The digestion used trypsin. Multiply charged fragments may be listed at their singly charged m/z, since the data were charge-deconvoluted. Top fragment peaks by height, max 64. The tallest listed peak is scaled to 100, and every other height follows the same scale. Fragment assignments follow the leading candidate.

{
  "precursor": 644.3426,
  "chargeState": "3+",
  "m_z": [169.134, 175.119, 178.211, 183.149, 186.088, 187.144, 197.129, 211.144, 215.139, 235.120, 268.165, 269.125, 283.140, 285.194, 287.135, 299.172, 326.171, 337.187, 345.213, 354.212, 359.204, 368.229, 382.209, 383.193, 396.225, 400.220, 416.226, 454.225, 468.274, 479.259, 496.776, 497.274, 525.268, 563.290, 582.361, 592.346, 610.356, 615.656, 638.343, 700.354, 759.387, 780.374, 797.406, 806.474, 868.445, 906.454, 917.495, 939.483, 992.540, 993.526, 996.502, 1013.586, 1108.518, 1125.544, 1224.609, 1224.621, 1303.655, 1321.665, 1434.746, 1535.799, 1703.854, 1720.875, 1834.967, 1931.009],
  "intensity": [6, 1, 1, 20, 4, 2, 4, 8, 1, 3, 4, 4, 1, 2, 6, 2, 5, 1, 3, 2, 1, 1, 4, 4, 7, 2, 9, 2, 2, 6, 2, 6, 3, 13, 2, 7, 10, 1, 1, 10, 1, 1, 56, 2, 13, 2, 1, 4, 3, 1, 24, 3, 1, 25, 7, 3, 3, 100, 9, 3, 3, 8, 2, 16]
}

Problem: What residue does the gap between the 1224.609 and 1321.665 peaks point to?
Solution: The step is 97.056; proline (P) has residue mass 97.053 and matches it.

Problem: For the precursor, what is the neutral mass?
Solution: Taking the proton mass 1.00728 off the m/z and then multiplying by 3 gives 1930.006 Da.

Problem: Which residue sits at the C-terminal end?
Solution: The residue is arginine (R).

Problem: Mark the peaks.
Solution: y13 (1321.665), y7 (797.406), y11 (1125.544), y10 (996.502), a2 (183.149), prec (1931.009), y5 (563.290), y8 (868.445), y6 (700.354), b6 (610.356), y14 (1434.746), y4 (416.226), b2 (211.144), y17 (1720.875), y12 (1224.609), b6-H2O (592.346), b4 (396.225), internal-GQT (287.135), internal-PV-CO (169.134), b5-H2O (479.259), b5 (497.274), internal-PVE (326.171), y9 (939.483), internal-GQT-H2O (269.125), b3 (268.165), internal-PV (197.129), internal-PVEG (383.193), internal-GQ (186.088), internal-PVEGAA (525.268), b10 (992.540), y17-NH3 (1703.854), y15 (1535.799), y13-H2O (1303.655), internal-PH (235.120), internal-LGQT (400.220), a6 (582.361), b8 (806.474), internal-TL-CO (187.144), internal-LGQ (299.172), a4 (368.229), y3 (359.204), prec-H2O(3+) (638.343), y18(2+) (917.495), y11-NH3 (1108.518), y1 (175.119), internal-TL (215.139), y7-NH3 (780.374)

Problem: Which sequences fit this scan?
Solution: PLGQTLPVEGAAPHFGPSR (99%)